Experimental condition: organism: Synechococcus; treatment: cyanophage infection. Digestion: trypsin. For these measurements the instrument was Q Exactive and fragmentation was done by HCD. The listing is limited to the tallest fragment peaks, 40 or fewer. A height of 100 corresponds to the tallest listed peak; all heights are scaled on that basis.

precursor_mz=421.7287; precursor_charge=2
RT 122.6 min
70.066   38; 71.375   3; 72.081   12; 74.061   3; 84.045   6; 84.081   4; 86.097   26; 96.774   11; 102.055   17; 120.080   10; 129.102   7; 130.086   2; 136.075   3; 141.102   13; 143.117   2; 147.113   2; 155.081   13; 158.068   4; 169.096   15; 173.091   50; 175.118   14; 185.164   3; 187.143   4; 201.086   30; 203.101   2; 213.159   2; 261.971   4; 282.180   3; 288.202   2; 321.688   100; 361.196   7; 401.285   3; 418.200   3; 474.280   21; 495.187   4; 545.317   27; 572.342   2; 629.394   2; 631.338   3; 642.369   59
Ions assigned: 175.118 y1; 361.196 y2; 474.280 y3; 545.317 y4; 642.369 y5; 321.688 y5 2+; 201.086 b2; 173.091 a2; 141.102 PA-CO internal; 169.096 PA internal; 282.180 PAL internal; 70.066 imm. P; 84.045 imm. E-H2O; 86.097 imm. L/I; 102.055 imm. E
Putative peptide: AEPALWR 0.99
Modified residues: none
Monoisotopic mass: 841.4446 Da
Explained intensity: 80%
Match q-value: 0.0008